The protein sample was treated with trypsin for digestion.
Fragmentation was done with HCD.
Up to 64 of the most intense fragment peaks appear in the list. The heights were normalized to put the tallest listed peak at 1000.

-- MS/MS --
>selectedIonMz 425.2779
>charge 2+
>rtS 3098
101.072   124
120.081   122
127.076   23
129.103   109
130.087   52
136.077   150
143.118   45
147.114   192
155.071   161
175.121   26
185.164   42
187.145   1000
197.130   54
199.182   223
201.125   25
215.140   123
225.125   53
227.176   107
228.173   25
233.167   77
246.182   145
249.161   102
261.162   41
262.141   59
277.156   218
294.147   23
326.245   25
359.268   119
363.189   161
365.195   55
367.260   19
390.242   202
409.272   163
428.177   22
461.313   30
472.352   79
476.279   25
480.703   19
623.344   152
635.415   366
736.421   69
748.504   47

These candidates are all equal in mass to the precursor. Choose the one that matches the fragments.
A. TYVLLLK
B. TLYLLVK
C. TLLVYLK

Option B: TLYLLVK. Tally of matched b and y ions: 2 for A, 7 for B and 4 for C.

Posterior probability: 98%
Explained peaks: 147.114 [y1], 246.182 [y2], 359.268 [y3], 472.352 [y4], 635.415 [y5], 748.504 [y6], 215.140 [b2], 129.103 [y1-H2O], 130.087 [y1-NH3], 228.173 [y2-H2O], 197.130 [b2-H2O], 187.145 [a2], 199.182 [LL-CO internal], 227.176 [LL internal], 249.161 [LY-CO internal], 277.156 [LY internal], 326.245 [LLV internal], 390.242 [LYL internal], 136.077 [imm. Y]